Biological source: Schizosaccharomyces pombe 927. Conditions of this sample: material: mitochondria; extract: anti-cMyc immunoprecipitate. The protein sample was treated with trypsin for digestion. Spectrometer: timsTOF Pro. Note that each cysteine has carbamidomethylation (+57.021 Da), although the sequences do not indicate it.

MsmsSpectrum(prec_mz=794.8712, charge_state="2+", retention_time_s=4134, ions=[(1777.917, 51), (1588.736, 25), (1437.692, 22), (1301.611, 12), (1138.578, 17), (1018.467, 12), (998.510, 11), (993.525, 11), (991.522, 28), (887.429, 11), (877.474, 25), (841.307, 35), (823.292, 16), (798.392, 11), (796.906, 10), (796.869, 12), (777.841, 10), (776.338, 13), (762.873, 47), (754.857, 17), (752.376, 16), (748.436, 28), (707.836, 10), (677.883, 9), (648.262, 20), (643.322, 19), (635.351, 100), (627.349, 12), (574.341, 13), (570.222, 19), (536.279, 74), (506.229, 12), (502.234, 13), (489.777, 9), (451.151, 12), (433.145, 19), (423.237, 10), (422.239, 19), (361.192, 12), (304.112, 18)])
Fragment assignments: 422.239 (y3 +FQK) | 536.279 (y4 +N) | 635.351 (y5 +V) | 748.436 (y6 +I) | 877.474 (y7 +E) | 991.522 (y8 +N) | 1138.578 (y9 +F) | 643.322 (y10++ +M[Oxidation]) | 707.836 (y11++ +E) | 304.112 (b3 +SSE) | 451.151 (b4 +M[Oxidation]) | 841.307 (b7 +FNE) | 1437.692 (y12-CH4SO) | 433.145 (b4-H2O) | 648.262 (b6-CH4SO) | 823.292 (b7-H2O) | 762.873 (p-CH4SO++) | 1588.736 (p)
Candidate peptides:
- SSEM[Oxidation]FNEIVNFQK - 0.99
Calculated monoisotopic mass: 1587.7239 Da
Error: +2.5 ppm
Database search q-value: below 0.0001
Protein match: Serine--tRNA ligase, mitochondrial (dia4, Q9UTB2)
Position in protein: 350-362
Measured neutral mass: 1587.728 Da
Order not fixed by the main ion series: F11-K13